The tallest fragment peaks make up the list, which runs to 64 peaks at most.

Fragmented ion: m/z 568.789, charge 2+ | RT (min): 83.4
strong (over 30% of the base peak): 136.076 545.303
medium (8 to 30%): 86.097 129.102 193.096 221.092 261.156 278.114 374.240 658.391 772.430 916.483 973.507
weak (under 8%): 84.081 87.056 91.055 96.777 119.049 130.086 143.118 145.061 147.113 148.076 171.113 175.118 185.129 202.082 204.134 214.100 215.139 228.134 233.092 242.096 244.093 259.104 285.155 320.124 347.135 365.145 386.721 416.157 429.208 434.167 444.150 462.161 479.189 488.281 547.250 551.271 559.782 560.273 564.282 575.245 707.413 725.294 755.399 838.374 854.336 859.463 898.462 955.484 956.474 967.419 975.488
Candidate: YGGSNLGNLGGK
ID confidence: 0.99
Modified residues: none | Calculated monoisotopic mass: 1135.5622 Da | Explained intensity: 82% | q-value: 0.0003 | Observed mass: 1135.563 Da | Order not fixed by the main ion series: none
Assignments:
84.081: immonium K-NH3
86.097: immonium L/I
87.056: immonium N
129.102: y1-H2O
130.086: y1-NH3
136.076: immonium Y
143.118: int. LG-CO
145.061: int. GS
147.113: y1
171.113: int. LG
193.096: a2
202.082: int. SN
204.134: y2
221.092: b2
228.134: int. NL
259.104: int. GSN
261.156: y3
278.114: b3
285.155: int. NLG
347.135: b4-H2O
365.145: b4
374.240: y4
386.721: y8²⁺
462.161: b5-NH3
479.189: b5
488.281: y5
545.303: y6
559.782: prec-H2O²⁺
560.273: prec-NH3²⁺
575.245: b6-NH3
658.391: y7
755.399: y8-NH3
772.430: y8
859.463: y9
916.483: y10
956.474: y11-NH3
973.507: y11

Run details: Protein cleavage by trypsin. Setup: Q Exactive, HCD.